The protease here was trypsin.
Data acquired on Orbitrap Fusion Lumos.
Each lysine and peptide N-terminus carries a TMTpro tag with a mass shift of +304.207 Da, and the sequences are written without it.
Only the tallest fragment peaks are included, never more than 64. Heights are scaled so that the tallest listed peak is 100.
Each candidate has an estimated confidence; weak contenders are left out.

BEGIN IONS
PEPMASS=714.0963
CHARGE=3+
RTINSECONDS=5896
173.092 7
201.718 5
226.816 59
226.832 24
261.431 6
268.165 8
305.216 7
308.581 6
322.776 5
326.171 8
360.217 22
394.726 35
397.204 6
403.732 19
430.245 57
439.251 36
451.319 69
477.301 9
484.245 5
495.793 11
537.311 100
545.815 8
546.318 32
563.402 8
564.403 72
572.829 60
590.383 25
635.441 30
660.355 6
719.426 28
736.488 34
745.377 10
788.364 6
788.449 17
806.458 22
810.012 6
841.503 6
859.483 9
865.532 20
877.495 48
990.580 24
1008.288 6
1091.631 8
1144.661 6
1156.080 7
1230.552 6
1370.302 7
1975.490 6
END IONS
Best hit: TAIESALTALETALK
Match confidence: 0.99
Chemical formula: C83[13C]14H168N18[15N]4O30; Theoretical neutral mass: 2139.2648 Da; Precursor error: +1.1 ppm; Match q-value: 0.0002; Neutral mass: 2139.267 Da; Residues whose order the peaks leave open: T1-A2, A9-L10
What each peak is: [(173.092, "int TA"), (305.216, "whole tag"), (451.319, "y1+"), (477.301, "b2+"), (564.403, "y2+"), (590.383, "b3+"), (635.441, "y3+"), (719.426, "b4+"), (736.488, "y4+"), (788.449, "b5-H2O+"), (806.458, "b5+"), (859.483, "b6-H2O+"), (865.532, "y5+"), (877.495, "b6+"), (990.580, "b7+"), (1091.631, "b8+"), (1144.661, "b9-H2O+")]